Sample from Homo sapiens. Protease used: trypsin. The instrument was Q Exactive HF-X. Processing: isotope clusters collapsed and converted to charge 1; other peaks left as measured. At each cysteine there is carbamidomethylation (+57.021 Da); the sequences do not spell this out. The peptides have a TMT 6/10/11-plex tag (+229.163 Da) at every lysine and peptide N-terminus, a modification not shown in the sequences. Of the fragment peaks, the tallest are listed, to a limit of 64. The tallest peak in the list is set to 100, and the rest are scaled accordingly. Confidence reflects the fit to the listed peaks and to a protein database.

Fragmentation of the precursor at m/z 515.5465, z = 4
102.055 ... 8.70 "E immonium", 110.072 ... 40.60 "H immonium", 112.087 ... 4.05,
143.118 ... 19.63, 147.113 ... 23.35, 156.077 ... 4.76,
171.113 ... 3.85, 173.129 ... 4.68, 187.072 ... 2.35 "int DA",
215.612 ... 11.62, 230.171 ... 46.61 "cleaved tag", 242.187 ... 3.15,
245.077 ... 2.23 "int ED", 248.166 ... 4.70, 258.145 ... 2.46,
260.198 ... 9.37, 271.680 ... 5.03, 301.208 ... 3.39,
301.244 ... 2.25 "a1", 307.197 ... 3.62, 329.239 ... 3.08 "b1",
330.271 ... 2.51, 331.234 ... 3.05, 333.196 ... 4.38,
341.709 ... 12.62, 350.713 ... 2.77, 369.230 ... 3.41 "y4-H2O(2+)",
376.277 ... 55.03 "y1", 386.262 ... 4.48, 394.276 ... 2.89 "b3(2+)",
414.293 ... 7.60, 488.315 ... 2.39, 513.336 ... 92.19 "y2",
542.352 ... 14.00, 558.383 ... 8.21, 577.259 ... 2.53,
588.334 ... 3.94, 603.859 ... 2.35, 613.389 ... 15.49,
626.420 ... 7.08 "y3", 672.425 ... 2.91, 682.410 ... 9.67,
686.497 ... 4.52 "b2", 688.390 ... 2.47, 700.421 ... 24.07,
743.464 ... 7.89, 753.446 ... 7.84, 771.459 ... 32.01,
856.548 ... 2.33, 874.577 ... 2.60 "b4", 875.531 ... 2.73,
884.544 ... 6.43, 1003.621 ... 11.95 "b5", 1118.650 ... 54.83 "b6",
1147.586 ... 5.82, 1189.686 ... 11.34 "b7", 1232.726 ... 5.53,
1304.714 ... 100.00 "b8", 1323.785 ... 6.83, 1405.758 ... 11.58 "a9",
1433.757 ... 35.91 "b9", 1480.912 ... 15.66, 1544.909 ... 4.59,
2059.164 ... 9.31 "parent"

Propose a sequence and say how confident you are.
VKTSEDADELHK
How sure: very strong

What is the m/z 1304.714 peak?
What appears at m/z 1304.714 is b8, namely the first 8 residues (VKTSEDAD), charge 1+.